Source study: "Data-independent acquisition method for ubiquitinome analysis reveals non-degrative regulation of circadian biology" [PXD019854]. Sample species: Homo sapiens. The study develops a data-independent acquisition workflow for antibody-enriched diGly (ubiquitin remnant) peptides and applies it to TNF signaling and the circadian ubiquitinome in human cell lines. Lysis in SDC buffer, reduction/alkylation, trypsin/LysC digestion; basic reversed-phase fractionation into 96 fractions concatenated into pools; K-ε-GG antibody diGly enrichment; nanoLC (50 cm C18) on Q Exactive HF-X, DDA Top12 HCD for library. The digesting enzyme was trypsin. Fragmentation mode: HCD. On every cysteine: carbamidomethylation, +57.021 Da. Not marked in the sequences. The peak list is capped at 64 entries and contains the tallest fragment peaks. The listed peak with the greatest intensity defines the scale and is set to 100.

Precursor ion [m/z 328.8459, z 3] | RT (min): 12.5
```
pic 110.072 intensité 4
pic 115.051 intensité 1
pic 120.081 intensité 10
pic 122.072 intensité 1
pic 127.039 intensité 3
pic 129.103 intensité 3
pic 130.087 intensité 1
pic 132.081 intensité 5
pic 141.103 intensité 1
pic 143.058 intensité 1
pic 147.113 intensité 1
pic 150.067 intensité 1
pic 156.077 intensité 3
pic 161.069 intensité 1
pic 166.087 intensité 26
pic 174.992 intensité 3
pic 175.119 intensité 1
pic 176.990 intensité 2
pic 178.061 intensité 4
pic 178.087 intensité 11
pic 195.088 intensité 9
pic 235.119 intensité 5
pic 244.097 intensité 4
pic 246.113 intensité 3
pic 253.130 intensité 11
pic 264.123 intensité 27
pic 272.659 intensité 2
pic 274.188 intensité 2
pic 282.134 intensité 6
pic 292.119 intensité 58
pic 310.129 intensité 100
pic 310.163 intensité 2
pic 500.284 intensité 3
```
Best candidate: NQK[GG]PEVR [highly likely, 90%]
Calculated mass: 983.5148 Da; Matched intensity: 2%; Bonds covered: 3 of 6; Source protein: Large ribosomal subunit protein eL24 (RPL24, P83731); Protein's organism: Homo sapiens
Assigned peaks:
```
pic 110.072 intensité 4 ?
pic 115.051 intensité 1 ?
pic 120.081 intensité 10 ?
pic 122.072 intensité 1 ?
pic 127.039 intensité 3 ?
pic 129.103 intensité 3 ?
pic 130.087 intensité 1 ?
pic 132.081 intensité 5 ?
pic 141.103 intensité 1 ?
pic 143.058 intensité 1 ?
pic 147.113 intensité 1 ?
pic 150.067 intensité 1 ?
pic 156.077 intensité 3 ?
pic 161.069 intensité 1 ?
pic 166.087 intensité 26 ?
pic 174.992 intensité 3 ?
pic 175.119 intensité 1 y1
pic 176.990 intensité 2 ?
pic 178.061 intensité 4 ?
pic 178.087 intensité 11 ?
pic 195.088 intensité 9 ?
pic 235.119 intensité 5 ?
pic 244.097 intensité 4 ?
pic 246.113 intensité 3 ?
pic 253.130 intensité 11 ?
pic 264.123 intensité 27 ?
pic 272.659 intensité 2 ?
pic 274.188 intensité 2 y2
pic 282.134 intensité 6 ?
pic 292.119 intensité 58 ?
pic 310.129 intensité 100 ?
pic 310.163 intensité 2 ?
pic 500.284 intensité 3 y4
```